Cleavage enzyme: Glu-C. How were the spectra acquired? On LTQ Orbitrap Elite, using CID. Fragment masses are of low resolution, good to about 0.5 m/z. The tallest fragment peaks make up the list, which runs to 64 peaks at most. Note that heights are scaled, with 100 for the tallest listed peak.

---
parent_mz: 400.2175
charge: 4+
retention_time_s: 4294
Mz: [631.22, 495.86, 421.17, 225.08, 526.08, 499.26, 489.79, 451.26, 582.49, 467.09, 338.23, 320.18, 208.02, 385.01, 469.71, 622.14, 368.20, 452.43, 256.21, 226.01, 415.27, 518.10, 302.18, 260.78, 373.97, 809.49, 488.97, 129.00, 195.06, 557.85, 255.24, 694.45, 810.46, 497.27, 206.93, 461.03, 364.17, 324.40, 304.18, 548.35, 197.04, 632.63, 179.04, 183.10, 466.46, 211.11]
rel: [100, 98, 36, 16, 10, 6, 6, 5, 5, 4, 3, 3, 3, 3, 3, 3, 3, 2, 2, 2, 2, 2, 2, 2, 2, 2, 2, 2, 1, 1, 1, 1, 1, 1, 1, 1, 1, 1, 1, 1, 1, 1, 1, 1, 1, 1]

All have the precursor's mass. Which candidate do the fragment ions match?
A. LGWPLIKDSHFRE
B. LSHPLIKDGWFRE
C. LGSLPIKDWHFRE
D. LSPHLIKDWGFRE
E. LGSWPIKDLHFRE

Choice B (LSHPLIKDGWFRE). For the b and y ions, the match counts are 6 for A, 16 for B, 5 for C, 14 for D and 5 for E.

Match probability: 0.99
Assignments:
  320.18 b3-H2O+
  338.23 b3+
  421.17 y10+++
  451.26 y3+
  495.86 y12+++
  526.08 y8++
  582.49 y9++
  631.22 y10++